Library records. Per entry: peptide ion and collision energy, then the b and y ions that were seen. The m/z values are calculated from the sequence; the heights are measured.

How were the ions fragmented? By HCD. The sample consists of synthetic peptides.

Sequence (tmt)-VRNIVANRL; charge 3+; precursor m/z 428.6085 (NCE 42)
132.102 14 y1
243.174 75 b2(2+)
288.203 12 y2
300.195 64 b3(2+)
329.239 64 b1
356.737 42 b4(2+)
402.246 15 y3
406.271 42 b5(2+)
441.790 22 b6(2+)
473.283 100 y4
498.811 32 b7(2+)
572.352 85 y5
599.383 8 b3
685.436 15 y6
712.467 7 b4
799.478 14 y7

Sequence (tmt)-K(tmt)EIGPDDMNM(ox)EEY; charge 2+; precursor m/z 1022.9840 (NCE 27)
182.081 4 y1
549.832 37 b6(2+)
587.202 6 y4
587.428 13 b1
607.345 59 b7(2+)
672.865 10 b8(2+)
701.245 5 y5
716.471 14 b2
729.887 33 b9(2+)
803.404 36 b10(2+)
829.555 25 b3
832.285 6 y6
867.926 59 b11(2+)
932.447 100 b12(2+)
947.312 3 y7
1098.656 17 b6
1159.392 4 y9
1213.683 18 b7
1216.413 7 y10
1329.497 2 y11
1344.723 7 b8

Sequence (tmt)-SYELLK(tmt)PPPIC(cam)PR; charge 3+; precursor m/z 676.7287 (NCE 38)
175.119 5 y1
272.172 8 y2
317.202 11 b1
370.200 9 y6(2+)
418.726 4 y7(2+)
432.202 5 y3
480.266 8 b2
545.286 1 y4
596.871 93 b6(2+)
609.308 28 b3
642.339 12 y5
645.397 10 b7(2+)
653.897 5 y9(2+)
710.439 7 y10(2+)
722.392 29 b4
739.392 22 y6
774.960 3 y11(2+)
798.992 4 b10(2+)
835.476 20 b5
836.445 100 y7
927.534 5 b12(2+)
1192.734 6 b6
1193.703 5 y8
1306.787 1 y9

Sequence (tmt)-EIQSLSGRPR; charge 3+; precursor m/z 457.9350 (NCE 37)
175.119 55 y1
243.151 9 y4(2+)
272.172 43 y2
286.667 12 y5(2+)
343.209 11 y6(2+)
359.213 87 b1
386.725 11 y7(2+)
450.754 10 y8(2+)
472.297 100 b2
485.294 9 y4
507.296 24 y9(2+)
550.817 10 b8(2+)
572.326 58 y5
599.343 14 b9(2+)
600.355 76 b3
685.410 11 y6
687.387 65 b4
772.442 19 y7
800.472 3 b5
900.501 7 y8

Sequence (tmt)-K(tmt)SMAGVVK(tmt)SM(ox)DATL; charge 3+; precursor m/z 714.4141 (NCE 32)
132.102 10 y1
233.150 41 y2
294.218 21 b1(2+)
337.734 24 b2(2+)
403.254 59 b3(2+)
438.772 55 b4(2+)
467.283 62 b5(2+)
516.817 100 b6(2+)
566.352 59 b7(2+)
587.428 14 b1
674.460 3 b2
744.981 55 b8(2+)
788.497 17 b9(2+)
805.501 7 b3
862.014 10 b10(2+)
876.538 10 b4
919.528 14 b11(2+)
933.559 10 b5
955.046 14 b12(2+)
1010.539 14 y7
1032.628 14 b6
1109.607 7 y8
1131.696 7 b7
1336.734 3 y11

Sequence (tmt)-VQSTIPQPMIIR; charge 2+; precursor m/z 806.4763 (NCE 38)
175.119 56 y1
288.203 10 y2
329.239 76 b1
401.287 7 y3
457.297 45 b2
532.328 2 y4
544.329 25 b3
629.380 23 y5
645.377 70 b4
757.439 8 y6
758.461 100 b5
854.492 81 y7
855.514 23 b6
967.576 19 y8
983.572 35 b7
1068.623 14 y9
1155.655 29 y10
1211.666 6 b9
1283.714 42 y11
1324.750 3 b10
1437.834 9 b11

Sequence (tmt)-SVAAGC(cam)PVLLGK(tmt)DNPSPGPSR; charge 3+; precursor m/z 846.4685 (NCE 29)
175.119 12 y1
317.202 28 b1
359.204 4 y3
416.225 2 y4
416.271 22 b2
487.308 28 b3
513.278 28 y5
558.345 26 b4
600.310 5 y6
615.366 16 b5
642.349 5 y10(2+)
670.860 17 y11(2+)
697.363 30 y7
727.402 15 y12(2+)
775.397 62 b6
783.944 11 y13(2+)
806.486 15 b12(2+)
811.406 100 y8
833.478 2 y14(2+)
864.000 100 b13(2+)
882.004 26 y15(2+)
921.021 34 b14(2+)
926.433 13 y9
962.020 8 y16(2+)
969.548 4 b15(2+)
971.518 24 b8
990.530 20 y17(2+)
1013.064 29 b16(2+)
1026.049 20 y18(2+)
1061.568 30 y19(2+)
1084.602 14 b9
1090.101 4 b18(2+)
1111.102 13 y20(2+)
1182.143 17 b20(2+)
1197.686 9 b10
1283.691 5 y10
1340.712 33 y11
1453.796 19 y12
1566.880 10 y13
1665.948 2 y14
1763.001 7 y15
1980.053 2 y17

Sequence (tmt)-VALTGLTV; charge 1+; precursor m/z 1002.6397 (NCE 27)
219.134 2 y2
329.239 39 b1
400.276 48 b2
490.287 2 y5
513.360 76 b3
603.371 2 y6
614.407 63 b4
671.429 45 b5
674.408 4 y7
784.513 100 b6
885.561 56 b7

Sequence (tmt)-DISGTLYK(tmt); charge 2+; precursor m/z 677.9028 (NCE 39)
345.197 100 b1
376.276 50 y1
458.281 35 b2
539.339 44 y2
545.313 20 b3
602.335 15 b4
652.423 21 y3
703.382 38 b5
753.471 9 y4
810.492 23 y5
816.466 35 b6
897.524 35 y6
979.530 17 b7
1010.608 24 y7